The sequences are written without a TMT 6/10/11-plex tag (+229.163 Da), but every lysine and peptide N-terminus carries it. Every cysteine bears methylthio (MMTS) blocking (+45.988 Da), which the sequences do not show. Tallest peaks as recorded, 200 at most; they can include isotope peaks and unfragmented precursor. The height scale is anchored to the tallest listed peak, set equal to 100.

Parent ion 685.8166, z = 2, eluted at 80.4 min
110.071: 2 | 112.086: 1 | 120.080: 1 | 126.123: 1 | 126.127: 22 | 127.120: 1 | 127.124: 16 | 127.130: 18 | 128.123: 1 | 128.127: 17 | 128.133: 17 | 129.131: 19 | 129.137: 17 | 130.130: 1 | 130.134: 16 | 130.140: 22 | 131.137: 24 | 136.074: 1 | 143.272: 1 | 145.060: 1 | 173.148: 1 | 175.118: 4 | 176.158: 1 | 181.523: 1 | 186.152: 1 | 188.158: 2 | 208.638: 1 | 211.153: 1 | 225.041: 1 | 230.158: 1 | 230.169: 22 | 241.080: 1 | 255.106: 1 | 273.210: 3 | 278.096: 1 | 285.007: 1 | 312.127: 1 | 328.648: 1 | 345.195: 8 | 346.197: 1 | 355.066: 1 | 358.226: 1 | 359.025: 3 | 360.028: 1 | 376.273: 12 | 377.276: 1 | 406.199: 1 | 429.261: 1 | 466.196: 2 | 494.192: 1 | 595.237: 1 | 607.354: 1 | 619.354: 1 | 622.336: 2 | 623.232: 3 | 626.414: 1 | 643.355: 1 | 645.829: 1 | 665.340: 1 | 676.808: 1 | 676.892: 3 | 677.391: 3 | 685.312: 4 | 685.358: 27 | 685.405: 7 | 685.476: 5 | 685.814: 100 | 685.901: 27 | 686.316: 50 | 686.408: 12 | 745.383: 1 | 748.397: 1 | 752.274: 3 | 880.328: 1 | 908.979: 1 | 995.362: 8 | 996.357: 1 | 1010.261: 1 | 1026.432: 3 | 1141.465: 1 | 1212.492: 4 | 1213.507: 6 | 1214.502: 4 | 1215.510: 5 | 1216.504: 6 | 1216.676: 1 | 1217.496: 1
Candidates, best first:
  DCEEQDK, 0.99
Modified residues: only the fixed ones
Molecular formula: C49[13C]8H93N11[15N]2O21S2
Theoretical neutral mass: 1369.6259 Da
Share of listed intensity explained: 72%
Bond coverage: 6 of 6
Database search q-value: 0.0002
Precursor neutral mass: 1369.619 Da
Assignments: reporter = 126.12, reporter = 126.13, reporter = 127.12, reporter = 127.12, reporter = 127.13, reporter = 128.12, reporter = 128.13, reporter = 128.13, reporter = 129.13, reporter = 129.14, reporter = 130.13, reporter = 130.13, reporter = 130.14, reporter = 131.14, intact tag = 230.17, b(1) = 345.20, b(1) M+1 = 346.20, y(1) = 376.27, y(1) M+1 = 377.28, a(2) = 466.20, b(2) = 494.19, a(3) = 595.24, y(3) = 619.35, b(3) = 623.23, precursor-H2O^2 = 676.81, precursor^2 = 685.81, precursor^2 M+1 = 686.32, y(4) = 748.40, b(4) = 752.27, b(5) = 880.33, b(6) = 995.36, b(6) M+1 = 996.36, y(6) = 1026.43

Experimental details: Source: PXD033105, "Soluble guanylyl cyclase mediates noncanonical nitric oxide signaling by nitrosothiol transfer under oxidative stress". Species in the dataset: Mus musculus and Rattus norvegicus. Digestion protease: trypsin. Note that the instrument was Q Exactive HF.